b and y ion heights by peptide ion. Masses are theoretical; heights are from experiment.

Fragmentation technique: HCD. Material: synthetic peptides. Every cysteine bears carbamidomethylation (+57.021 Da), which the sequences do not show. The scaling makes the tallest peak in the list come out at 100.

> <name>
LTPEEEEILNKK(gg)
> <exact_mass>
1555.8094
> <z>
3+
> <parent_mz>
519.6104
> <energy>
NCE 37
|m/z|Intensität|Zuordnung|
|---|---|---|
|215.14|62.99|b2|
|261.16|52.00|y1|
|308.69|3.00|y4++|
|389.25|81.98|y2|
|441.23|2.00|b4|
|503.29|100.00|y3|
|616.38|83.01|y4|
|671.85|10.00|y10++|
|699.32|15.00|b6|
|729.46|25.00|y5|
|828.36|4.00|b7|
|858.50|13.00|y6|
|987.55|12.00|y7|
|1116.59|13.00|y8|
|1245.63|7.00|y9|

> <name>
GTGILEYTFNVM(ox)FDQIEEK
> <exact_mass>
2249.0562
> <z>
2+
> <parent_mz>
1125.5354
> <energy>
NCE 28
|m/z|Intensität|Zuordnung|
|---|---|---|
|147.11|14.00|y1|
|276.16|24.00|y2|
|329.18|48.00|b4|
|405.20|54.98|y3|
|442.27|32.01|b5|
|518.28|28.00|y4|
|571.31|37.01|b6|
|646.34|35.01|y5|
|734.37|23.00|b7|
|761.37|46.00|y6|
|835.42|25.00|b8|
|908.44|46.00|y7|
|961.45|13.00|y15++|
|982.49|7.00|b9|
|1055.47|100.00|y8|
|1096.53|5.00|b10|
|1097.02|5.00|y18++|
|1154.54|50.98|y9|
|1195.60|21.00|b11|
|1268.58|89.01|y10|
|1415.65|68.02|y11|
|1516.70|75.98|y12|
|1679.76|43.99|y13|
|1808.80|17.00|y14|

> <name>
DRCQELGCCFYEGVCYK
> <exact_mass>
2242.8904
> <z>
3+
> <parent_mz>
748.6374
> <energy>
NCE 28
|m/z|Intensität|Zuordnung|
|---|---|---|
|147.11|34.01|y1|
|310.18|12.00|y2|
|345.14|6.00|b5++|
|401.68|8.00|b6++|
|430.19|13.00|b7++|
|470.21|50.98|y3|
|510.21|13.00|b8++|
|560.22|14.00|b4|
|569.28|12.00|y4|
|590.22|8.00|b9++|
|613.25|7.00|y9++|
|626.30|85.01|y5|
|689.27|62.99|b5|
|755.34|68.99|y6|
|802.35|52.00|b6|
|859.37|41.99|b7|
|918.40|100.00|y7|
|1019.40|29.00|b8|
|1065.47|47.00|y8|
|1179.43|25.00|b9|
|1225.50|33.01|y9|
|1326.50|13.00|b10|